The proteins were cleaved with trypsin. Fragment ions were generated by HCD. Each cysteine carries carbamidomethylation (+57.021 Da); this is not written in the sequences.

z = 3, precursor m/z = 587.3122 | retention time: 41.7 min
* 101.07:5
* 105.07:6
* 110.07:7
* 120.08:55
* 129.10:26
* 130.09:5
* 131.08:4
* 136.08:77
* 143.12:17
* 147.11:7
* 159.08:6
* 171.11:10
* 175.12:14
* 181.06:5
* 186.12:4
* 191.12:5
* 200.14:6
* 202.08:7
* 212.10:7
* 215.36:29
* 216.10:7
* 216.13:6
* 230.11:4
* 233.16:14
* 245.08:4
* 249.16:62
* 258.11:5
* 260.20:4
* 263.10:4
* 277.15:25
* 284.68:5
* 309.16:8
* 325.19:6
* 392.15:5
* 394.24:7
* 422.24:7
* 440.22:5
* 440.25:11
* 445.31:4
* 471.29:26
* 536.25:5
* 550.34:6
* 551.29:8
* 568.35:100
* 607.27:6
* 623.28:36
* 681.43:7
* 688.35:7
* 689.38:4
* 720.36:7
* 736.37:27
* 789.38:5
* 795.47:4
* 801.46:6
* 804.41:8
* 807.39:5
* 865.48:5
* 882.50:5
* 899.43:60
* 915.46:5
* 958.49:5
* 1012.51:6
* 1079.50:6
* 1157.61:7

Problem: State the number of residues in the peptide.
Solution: The peptide has 16 residues.

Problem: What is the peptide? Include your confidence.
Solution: SKFDELSASNLPPNLK
How sure: confident

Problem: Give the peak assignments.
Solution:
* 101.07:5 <n/a>
* 105.07:6 <n/a>
* 110.07:7 <n/a>
* 120.08:55 <imm(F)>
* 129.10:26 <y(1)-H2O>
* 130.09:5 <y(1)-NH3>
* 131.08:4 <n/a>
* 136.08:77 <n/a>
* 143.12:17 <n/a>
* 147.11:7 <y(1)>
* 159.08:6 <n/a>
* 171.11:10 <n/a>
* 175.12:14 <n/a>
* 181.06:5 <n/a>
* 186.12:4 <n/a>
* 191.12:5 <n/a>
* 200.14:6 <n/a>
* 202.08:7 <n/a>
* 212.10:7 <n/a>
* 215.36:29 <n/a>
* 216.10:7 <n/a>
* 216.13:6 <b(2)>
* 230.11:4 <n/a>
* 233.16:14 <n/a>
* 245.08:4 <n/a>
* 249.16:62 <n/a>
* 258.11:5 <n/a>
* 260.20:4 <y(2)>
* 263.10:4 <n/a>
* 277.15:25 <n/a>
* 284.68:5 <y(5)²⁺>
* 309.16:8 <internal-PPN>
* 325.19:6 <internal-NLP>
* 392.15:5 <internal-FDE>
* 394.24:7 <n/a>
* 422.24:7 <internal-NLPP>
* 440.22:5 <n/a>
* 440.25:11 <n/a>
* 445.31:4 <n/a>
* 471.29:26 <y(4)>
* 536.25:5 <n/a>
* 550.34:6 <n/a>
* 551.29:8 <n/a>
* 568.35:100 <y(5)>
* 607.27:6 <b(5)>
* 623.28:36 <n/a>
* 681.43:7 <y(6)>
* 688.35:7 <n/a>
* 689.38:4 <n/a>
* 720.36:7 <b(6)>
* 736.37:27 <n/a>
* 789.38:5 <b(7)-H2O>
* 795.47:4 <y(7)>
* 801.46:6 <n/a>
* 804.41:8 <n/a>
* 807.39:5 <b(7)>
* 865.48:5 <y(8)-NH3>
* 882.50:5 <y(8)>
* 899.43:60 <n/a>
* 915.46:5 <n/a>
* 958.49:5 <n/a>
* 1012.51:6 <n/a>
* 1079.50:6 <b(10)>
* 1157.61:7 <n/a>

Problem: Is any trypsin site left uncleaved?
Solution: It contains 1, located after K2.